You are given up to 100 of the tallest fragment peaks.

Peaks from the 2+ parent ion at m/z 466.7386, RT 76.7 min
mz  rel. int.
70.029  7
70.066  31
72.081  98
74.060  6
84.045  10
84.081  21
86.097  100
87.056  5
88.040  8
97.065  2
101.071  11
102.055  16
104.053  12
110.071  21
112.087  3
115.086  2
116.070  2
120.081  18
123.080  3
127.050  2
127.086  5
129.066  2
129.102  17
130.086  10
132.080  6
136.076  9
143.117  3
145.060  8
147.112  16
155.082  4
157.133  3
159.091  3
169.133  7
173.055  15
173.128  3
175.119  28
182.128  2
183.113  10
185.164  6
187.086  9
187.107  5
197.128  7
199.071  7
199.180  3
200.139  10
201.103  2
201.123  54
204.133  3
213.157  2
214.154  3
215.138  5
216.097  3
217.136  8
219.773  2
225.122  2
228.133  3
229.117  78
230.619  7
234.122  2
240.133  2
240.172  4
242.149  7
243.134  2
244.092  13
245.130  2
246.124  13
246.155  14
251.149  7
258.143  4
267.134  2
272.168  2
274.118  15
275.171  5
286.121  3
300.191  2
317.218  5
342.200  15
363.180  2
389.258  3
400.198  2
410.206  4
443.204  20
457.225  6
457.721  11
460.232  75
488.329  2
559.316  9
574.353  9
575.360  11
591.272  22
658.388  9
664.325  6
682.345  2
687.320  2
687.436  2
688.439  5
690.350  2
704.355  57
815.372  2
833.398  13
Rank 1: VELMPGMR
Posterior probability: 0.99
Next best: n/a
Modified residues: none
Elemental formula: C39H69N11O11S2
Precursor mass error: +0.8 ppm
Matched intensity: 59%
Bond coverage: 6 of 7
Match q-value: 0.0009
Protein match: Protein flightless-1 homolog (Flii, Q9JJ28)
Position in protein: 757-764
Taxon: Mus musculus
Observed mass: 931.463 Da
Matched peaks:
Imm-P	70.066
Imm-V	72.081
Imm-E-H2O	84.045
Imm-L/I	86.097
Imm-E	102.055
Imm-M	104.053
Imm-R-NH3	112.087
int(PG-CO)	127.086
int(PG)	155.082
y1	175.119
a2	201.123
int(EL-CO)	215.138
int(LM-CO)	217.136
int(EL-H2O)	225.122
b2	229.117
y4^2+	230.619
int(EL)	243.134
int(LM)	245.130
int(MPG)	286.121
b3	342.200
y3	363.180
y4-NH3	443.204
y4	460.232
y5	591.272
y6	704.355
y7	833.398

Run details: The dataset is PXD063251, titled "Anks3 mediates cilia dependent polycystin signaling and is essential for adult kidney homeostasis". Organism(s): Mus musculus. Sample conditions: strain: Pkd1 flox/flox; Pax8rtTA; TetOCre; material: primary kidney cell culture; extract: anti-Anks3 immunoprecipitate, 75 kDa gel band. Proteolysis: trypsin. Instrument of acquisition: Q Exactive Plus.